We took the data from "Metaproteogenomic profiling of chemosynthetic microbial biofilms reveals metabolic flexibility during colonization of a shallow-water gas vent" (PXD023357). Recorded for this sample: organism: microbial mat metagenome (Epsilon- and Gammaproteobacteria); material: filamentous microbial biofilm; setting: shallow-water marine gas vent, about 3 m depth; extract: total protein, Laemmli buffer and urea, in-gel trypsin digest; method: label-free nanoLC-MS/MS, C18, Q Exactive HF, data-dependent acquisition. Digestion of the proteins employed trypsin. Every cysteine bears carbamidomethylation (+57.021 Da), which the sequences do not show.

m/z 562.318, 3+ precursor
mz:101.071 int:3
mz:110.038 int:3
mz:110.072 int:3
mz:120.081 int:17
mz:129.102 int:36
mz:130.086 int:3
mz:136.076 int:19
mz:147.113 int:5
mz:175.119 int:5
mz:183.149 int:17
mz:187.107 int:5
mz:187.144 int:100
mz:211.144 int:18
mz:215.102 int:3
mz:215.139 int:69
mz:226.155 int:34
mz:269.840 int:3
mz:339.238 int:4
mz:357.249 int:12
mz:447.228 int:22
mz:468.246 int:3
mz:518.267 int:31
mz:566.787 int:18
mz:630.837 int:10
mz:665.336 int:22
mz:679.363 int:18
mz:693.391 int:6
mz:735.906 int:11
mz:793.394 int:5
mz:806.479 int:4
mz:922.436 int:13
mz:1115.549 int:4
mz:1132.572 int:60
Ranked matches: unidentified
Observed mass: 1683.932 Da